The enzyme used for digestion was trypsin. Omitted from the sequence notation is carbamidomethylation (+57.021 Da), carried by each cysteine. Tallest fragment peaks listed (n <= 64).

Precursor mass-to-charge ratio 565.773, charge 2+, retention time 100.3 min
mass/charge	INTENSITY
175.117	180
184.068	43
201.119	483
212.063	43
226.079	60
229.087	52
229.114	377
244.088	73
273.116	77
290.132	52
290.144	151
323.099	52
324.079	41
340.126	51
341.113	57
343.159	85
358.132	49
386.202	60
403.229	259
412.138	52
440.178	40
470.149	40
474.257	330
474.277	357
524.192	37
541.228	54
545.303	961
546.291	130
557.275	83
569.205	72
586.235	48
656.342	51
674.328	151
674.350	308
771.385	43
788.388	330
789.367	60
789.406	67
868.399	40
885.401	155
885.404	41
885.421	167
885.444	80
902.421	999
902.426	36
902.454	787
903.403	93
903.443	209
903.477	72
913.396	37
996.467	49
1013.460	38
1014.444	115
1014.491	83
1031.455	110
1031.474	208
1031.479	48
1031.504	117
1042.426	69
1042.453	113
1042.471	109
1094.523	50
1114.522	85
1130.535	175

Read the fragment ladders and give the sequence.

The precursor at m/z 565.773, charge 2+, has a neutral mass of 1129.531 Da.

y ladder from the C-terminus, baseline water + proton = 19.018:
y1 175.117: +156.099 = R
y2 290.144: +115.027 = D
y3 403.229: +113.085 = L/I
y5 545.303: +142.074 = maybe A + A
y6 674.350: +129.047 = E
y7 788.388: +114.038 = N
y8 902.426: +114.038 = N
y9 1031.474: +129.048 = E
What remains between the final y ion and the whole peptide (MH+)? 99.06 = V

b ions: N-terminus first, starting mass one proton (1.007):
b2 229.114: +228.107 = a gap that fits D + L/I, or E + V, or M + P (order open)
b3 343.159: +114.045 = N

These singly charged ions give only part of the sequence: VENNE<142.074>LDR. L stands for leucine or isoleucine, which have the same mass.

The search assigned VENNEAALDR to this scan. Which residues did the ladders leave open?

142.074: AA, 142.074 by calculation
Calculated mass 1129.536 Da; observed 1129.531 Da.

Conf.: almost certain
Explained peaks:
y(5)	545.303
b(2)	229.114
y(7)	788.388
y(6)	674.350
y(3)	403.229
y(9)	1031.474
y(1)	175.117
parent	1130.535
y(2)	290.144
y(9)-NH3	1014.444
b(3)	343.159
y(2)-NH3	273.116
y(3)-NH3	386.202
internal ENN-H2O	340.126
y(6)-H2O	656.342
internal ENN	358.132
y(8)-NH3	885.404
b(4)-NH3	440.178
y(9)-H2O	1013.460
y(8)	902.426